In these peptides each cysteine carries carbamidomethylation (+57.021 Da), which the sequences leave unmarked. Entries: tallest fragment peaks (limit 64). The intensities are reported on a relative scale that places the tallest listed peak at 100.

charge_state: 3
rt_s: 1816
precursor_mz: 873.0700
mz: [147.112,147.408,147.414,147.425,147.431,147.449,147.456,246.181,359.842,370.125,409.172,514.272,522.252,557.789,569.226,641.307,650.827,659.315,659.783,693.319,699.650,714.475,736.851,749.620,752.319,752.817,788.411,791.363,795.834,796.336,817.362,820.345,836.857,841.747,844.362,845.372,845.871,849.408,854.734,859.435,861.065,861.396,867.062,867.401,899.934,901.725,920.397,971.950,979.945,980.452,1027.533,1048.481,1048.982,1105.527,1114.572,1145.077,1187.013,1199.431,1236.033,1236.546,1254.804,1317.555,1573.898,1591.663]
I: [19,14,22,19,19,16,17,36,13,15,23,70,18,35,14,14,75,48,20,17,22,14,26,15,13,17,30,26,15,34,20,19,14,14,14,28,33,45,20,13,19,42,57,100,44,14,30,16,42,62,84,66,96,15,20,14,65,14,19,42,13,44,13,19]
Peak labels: 147.112 y1, 246.181 y2, 788.411 y6, 859.435 y7, 1027.533 y9, 514.272 y9^2+, 1114.572 y10, 557.789 y10^2+, 650.827 y11^2+, 736.851 y13^2+, 849.408 y15^2+, 899.934 y16^2+, 979.945 y17^2+, 1048.481 y18^2+, 791.363 y20^3+, 409.172 b4, 522.252 b5, 659.315 b6, 920.397 b8, 1317.555 b12, 752.319 b13^2+, 795.834 b14^2+, 844.362 b15^2+, 1236.033 b22^2+, 641.307 b6-H2O, 867.062 p-H2O^3+, 867.401 p-NH3^3+, 752.817 b13^2+ isotope, 980.452 y17^2+ isotope, 1048.982 y18^2+ isotope
Assignment: GSTYLHCTPQGDWSPAAPRCEVK - 99%
Modifications: only the fixed ones
Molecular formula: C112H169N33O36S2
Precursor mass error: +1.2 ppm
Intensity explained: 63%
Backbone bonds with an ion: 15 of 22
Precursor neutral mass: 2616.188 Da

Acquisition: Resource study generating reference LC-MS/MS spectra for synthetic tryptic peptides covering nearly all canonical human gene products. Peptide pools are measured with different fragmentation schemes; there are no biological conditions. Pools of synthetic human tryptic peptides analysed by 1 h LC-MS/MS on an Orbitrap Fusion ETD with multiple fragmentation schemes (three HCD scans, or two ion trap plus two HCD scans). Conditions of this sample: run type: standard. The method of fragmentation was HCD. No biological sample was used; the peptides were synthesised.